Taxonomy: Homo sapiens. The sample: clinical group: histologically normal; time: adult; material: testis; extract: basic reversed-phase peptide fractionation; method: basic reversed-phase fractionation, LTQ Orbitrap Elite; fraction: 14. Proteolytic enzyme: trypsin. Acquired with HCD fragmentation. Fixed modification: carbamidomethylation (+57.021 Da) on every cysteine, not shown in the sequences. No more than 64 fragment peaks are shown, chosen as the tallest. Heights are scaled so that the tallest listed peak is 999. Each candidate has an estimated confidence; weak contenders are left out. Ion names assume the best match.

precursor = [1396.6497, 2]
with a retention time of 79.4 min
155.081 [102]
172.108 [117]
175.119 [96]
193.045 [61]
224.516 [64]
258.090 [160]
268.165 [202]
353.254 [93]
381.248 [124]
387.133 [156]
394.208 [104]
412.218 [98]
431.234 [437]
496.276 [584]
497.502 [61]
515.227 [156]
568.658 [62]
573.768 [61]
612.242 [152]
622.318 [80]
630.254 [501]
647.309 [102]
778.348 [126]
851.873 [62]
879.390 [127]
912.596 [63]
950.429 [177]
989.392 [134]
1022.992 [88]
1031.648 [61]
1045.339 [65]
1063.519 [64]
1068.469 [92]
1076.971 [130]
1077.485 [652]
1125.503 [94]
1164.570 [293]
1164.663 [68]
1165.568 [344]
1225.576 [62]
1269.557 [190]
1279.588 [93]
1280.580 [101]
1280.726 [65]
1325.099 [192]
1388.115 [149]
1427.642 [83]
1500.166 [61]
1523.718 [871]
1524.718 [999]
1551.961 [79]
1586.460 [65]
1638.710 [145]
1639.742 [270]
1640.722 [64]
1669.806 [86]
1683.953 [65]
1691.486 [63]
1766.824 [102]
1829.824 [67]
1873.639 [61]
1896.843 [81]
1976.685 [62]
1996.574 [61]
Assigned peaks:
m/z 175.119: y1 +R
m/z 431.234: y3 +QQ
m/z 647.309: y5 +TD
m/z 778.348: y6 +M
m/z 879.390: y7 +T
m/z 950.429: y8 +A
m/z 1063.519: y9 +L
m/z 1164.570: y10 +T
m/z 1279.588: y11 +D
m/z 1523.718: y13 +PF
m/z 1766.824: y15 +KD
m/z 1076.971: y18²⁺ +PCE
m/z 412.218: b5
m/z 1269.557: b12
m/z 1068.469: y18-NH3²⁺
m/z 1125.503: y19-H2O²⁺
m/z 394.208: b5-H2O
m/z 622.318: b7-H2O
m/z 1896.843: b18-NH3
m/z 1388.115: p-NH3²⁺
m/z 268.165: internal PGL
m/z 381.248: internal PGLL
m/z 387.133: internal PCE
m/z 496.276: internal PGLLD
m/z 515.227: internal PCEK
m/z 630.254: internal PCEKD
m/z 1165.568: y10 iso1
m/z 1280.580: y11 iso1
m/z 1524.718: y13 iso1
Proposed peptides:
  GSPGLLDPCEKDPFDTLATMTDQQR	99%
Formula: C117H186N32O43S2
Cleavages seen: 13 of 24
Protein match: Zinc finger RNA-binding protein (ZFR, Q96KR1)
Residues: 983-1007
Precursor neutral mass: 2791.285 Da